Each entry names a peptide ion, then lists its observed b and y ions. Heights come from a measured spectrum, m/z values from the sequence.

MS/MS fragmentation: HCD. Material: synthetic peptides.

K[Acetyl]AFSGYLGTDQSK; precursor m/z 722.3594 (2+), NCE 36
147.11	10	y1
234.14	22	y2
242.15	100	b2
362.20	27	y3
389.22	53	b3
477.23	26	y4
578.28	20	y5
635.30	81	y6
748.38	48	y7
911.45	17	y8
968.47	41	y9
1055.50	43	y10
1202.57	41	y11
1273.61	16	y12

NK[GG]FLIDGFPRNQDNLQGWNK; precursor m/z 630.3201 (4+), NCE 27
147.11	18	y1
261.16	41	y2
357.19	22	b2
373.20	6	y6++
447.24	6	y3
504.26	79	y4
617.34	47	b4
629.66	34	b15+++
632.32	52	y5
730.42	25	b5
735.37	100	y12++
745.40	18	y6
808.90	11	y13++
830.42	25	b13++
837.41	39	y14++
845.45	15	b6
859.44	19	y7
887.44	55	b14++
894.92	46	y15++
902.47	34	b7
943.98	10	b15++
951.47	18	y16++
1049.54	14	b8

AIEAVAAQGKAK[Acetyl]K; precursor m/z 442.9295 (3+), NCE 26
147.11	4	y1
185.13	24	b2
314.17	5	b3
317.22	2	y2
351.22	2	y6++
385.21	2	b4
386.74	11	y7++
388.26	3	y3
422.26	31	y8++
471.79	26	y9++
507.31	37	y10++
516.35	1	y4
571.83	100	y11++
573.37	13	y5
626.35	2	b7
628.37	3	y12++
701.43	9	y6
772.47	14	y7
843.50	17	y8
942.57	3	y9

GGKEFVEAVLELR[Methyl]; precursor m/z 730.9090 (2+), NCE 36
115.05	2	b2
189.13	28	y1
243.15	23	b3
302.22	43	y2
372.19	62	b4
431.26	8	y3
519.26	23	b5
544.35	13	y4
618.32	13	b6
643.41	23	y5
673.89	5	y11++
714.45	53	y6
747.37	2	b7
818.40	2	b8
843.49	100	y7
917.47	2	b9
942.56	82	y8
1089.63	96	y9
1218.67	53	y10